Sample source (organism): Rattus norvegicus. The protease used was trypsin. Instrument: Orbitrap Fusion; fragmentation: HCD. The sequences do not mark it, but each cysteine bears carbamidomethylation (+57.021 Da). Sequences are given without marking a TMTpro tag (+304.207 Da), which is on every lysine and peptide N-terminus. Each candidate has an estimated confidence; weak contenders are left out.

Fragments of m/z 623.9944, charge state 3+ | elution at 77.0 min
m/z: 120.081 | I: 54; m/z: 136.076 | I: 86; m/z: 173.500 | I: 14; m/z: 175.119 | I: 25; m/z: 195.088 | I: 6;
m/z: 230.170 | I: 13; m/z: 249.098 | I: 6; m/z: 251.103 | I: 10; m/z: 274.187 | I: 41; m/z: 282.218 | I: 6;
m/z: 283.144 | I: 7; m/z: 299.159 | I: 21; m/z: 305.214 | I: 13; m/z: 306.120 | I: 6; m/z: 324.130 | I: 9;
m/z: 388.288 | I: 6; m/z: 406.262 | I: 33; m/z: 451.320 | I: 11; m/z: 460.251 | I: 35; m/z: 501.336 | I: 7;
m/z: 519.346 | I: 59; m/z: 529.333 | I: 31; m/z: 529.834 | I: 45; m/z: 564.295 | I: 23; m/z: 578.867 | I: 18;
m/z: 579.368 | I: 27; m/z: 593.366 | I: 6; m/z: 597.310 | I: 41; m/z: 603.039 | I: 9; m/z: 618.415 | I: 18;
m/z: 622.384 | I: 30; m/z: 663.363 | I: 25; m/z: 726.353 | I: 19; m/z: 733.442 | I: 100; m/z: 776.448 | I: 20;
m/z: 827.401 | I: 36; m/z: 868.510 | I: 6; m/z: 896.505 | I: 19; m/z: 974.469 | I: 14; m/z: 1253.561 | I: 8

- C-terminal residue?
  R, that is, arginine.

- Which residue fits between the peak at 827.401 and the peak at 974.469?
  It works out to 147.068, which fits phenylalanine (F) (residue mass 147.068).

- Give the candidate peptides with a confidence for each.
  * TLVDYFTEHGEVR (confidence 99%)

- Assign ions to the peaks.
  175.119 -> y1; 274.187 -> y2; 460.251 -> y4; 597.310 -> y5; 299.159 -> y5²⁺; 726.353 -> y6; 827.401 -> y7; 974.469 -> y8; 406.262 -> b1; 519.346 -> b2; 618.415 -> b3; 733.442 -> b4; 896.505 -> b5; 501.336 -> b2-H2O; 868.510 -> a5; 195.088 -> int HG; 306.120 -> int EHG-H2O; 324.130 -> int EHG; 120.081 -> F immonium; 136.076 -> Y immonium; 305.214 -> tag ion

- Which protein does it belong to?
  DNA-binding protein SMUBP-2 (Ighmbp2, Q9EQN5), residues 624 to 636.

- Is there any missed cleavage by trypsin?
  No, none.

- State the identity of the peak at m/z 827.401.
  m/z 827.401 represents y7, namely the last 7 residues (TEHGEVR), charge 1+.